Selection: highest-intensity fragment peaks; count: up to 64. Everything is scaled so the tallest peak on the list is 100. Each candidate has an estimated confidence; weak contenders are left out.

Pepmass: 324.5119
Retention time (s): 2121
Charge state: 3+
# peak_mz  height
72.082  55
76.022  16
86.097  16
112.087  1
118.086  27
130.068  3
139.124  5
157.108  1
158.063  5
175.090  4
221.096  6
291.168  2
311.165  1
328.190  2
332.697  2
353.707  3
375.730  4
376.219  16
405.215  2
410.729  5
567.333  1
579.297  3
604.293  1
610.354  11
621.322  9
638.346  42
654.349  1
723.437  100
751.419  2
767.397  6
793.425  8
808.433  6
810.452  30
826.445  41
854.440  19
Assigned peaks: 72.082 imm(V), 638.346 b6, 826.445 a8, 118.086 y1, 854.440 b8, 376.219 b7²⁺, 86.097 imm(L/I), 610.354 a6, 621.322 b6-NH3, 221.096 y2, 291.168 b5²⁺, 311.165 b6-NH3²⁺, 112.087 imm(R-NH3)
Leading candidate: RPRNGGICV (prob. 0.99)
Formula: C39H70N16O11S
Precursor mass error: +0.8 ppm
Matched intensity: 54%
Bond coverage: 4 of 8
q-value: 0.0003
Protein: Glycerol-3-phosphate acyltransferase 4 (GPAT4, Q86UL3)
Precursor neutral mass: 970.514 Da
Order not shown by the fragments: R1-G5

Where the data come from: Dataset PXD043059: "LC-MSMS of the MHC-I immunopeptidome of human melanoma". The biological material was derived from Homo sapiens. Experimental condition: extract: MHC class I immunoprecipitated peptides. Was there a digestion step? No, the peptides were measured without protease treatment. Acquisition was done on orbitrap.